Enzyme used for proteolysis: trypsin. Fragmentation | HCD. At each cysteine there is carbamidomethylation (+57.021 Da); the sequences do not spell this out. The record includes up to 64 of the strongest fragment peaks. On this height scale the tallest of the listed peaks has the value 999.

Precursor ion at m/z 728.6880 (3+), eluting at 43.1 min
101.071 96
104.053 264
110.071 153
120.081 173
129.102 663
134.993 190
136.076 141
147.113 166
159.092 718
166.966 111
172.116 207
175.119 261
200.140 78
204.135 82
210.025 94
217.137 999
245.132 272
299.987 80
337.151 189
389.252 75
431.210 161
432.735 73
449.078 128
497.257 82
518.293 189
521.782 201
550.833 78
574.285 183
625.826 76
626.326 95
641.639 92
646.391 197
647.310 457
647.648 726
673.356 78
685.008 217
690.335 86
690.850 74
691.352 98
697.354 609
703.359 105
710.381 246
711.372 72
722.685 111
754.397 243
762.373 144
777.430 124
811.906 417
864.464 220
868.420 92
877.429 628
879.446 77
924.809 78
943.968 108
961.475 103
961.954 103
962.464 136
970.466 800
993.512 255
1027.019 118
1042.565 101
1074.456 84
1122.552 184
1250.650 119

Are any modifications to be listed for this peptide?
Nope.

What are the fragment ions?
y(1) (175.119) | y(3) (389.252) | y(4) (518.293) | y(5) (646.391) | y(6) (777.430) | y(7) (864.464) | y(7)^2 (432.735) | y(8) (993.512) | y(8)^2 (497.257) | y(9) (1122.552) | y(10) (1250.650) | y(10)^2 (625.826) | y(11)^2 (690.335) | y(12)^2 (754.397) | y(13)^2 (811.906) | y(14)^2 (877.429) | y(15)^2 (970.466) | y(16)^2 (1027.019) | y(16)^3 (685.008) | b(2) (245.132) | b(3) (431.210) | y(14)-18^2 (868.420) | y(15)-18^2 (961.475) | y(15)-17^2 (961.954) | a(2) (217.137) | prec-18^3 (722.685) | imm M (104.053) | imm W (159.092) | y(10)^2 iso1 (626.326) | y(15)-17^2 iso1 (962.464)

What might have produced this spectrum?
1. MLWMDKEKEESMKETLR (0.99)